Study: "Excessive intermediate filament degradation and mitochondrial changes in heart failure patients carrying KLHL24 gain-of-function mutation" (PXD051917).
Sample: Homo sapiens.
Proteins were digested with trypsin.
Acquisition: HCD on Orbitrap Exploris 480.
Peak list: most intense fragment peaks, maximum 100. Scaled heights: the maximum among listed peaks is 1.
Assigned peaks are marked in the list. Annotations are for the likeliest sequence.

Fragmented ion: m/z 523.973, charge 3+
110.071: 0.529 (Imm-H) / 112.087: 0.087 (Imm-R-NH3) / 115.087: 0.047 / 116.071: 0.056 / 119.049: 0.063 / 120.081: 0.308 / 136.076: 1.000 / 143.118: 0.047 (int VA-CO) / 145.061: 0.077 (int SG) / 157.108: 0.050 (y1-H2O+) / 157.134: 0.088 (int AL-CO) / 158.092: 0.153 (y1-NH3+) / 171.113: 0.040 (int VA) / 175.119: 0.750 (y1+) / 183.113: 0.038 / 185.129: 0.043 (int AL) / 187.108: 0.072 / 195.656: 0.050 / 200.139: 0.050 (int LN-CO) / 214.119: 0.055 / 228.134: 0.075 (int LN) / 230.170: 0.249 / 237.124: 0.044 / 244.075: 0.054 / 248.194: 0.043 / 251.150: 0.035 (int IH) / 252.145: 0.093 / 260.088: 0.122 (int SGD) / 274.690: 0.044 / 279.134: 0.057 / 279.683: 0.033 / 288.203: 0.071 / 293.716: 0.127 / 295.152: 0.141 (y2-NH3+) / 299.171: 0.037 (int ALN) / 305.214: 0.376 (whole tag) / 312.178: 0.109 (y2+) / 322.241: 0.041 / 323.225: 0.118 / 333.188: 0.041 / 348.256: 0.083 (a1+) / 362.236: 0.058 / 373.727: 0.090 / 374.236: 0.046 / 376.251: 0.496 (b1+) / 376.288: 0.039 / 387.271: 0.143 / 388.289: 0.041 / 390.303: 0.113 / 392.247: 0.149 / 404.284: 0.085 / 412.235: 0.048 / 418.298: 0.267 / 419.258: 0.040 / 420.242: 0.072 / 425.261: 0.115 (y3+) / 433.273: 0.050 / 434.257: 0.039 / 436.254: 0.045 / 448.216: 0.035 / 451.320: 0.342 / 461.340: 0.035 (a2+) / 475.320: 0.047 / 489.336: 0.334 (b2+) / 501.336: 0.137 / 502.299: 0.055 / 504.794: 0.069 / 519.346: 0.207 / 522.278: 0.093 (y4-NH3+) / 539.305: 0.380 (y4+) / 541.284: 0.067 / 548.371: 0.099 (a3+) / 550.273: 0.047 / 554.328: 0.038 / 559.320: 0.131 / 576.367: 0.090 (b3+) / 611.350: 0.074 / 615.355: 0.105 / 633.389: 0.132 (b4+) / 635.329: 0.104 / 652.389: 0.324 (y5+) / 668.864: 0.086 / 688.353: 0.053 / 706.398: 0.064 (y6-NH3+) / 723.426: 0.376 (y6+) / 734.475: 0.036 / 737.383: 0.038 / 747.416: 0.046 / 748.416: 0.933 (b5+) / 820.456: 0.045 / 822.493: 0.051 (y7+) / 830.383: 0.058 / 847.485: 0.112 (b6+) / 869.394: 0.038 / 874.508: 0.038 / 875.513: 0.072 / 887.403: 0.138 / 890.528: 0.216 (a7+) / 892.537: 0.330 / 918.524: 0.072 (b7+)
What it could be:
  [TMTpro]-ALSGDVALNIHR - very high, 99%
Mods: a TMTpro tag on the N-terminus | Elemental formula: C62[13C]7H117N19[15N]2O20 | Intensity explained: 51% | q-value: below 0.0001 | From protein: Peroxisomal acyl-coenzyme A oxidase 2 (ACOX2, Q99424) | Species: Homo sapiens | Order not shown by the fragments: none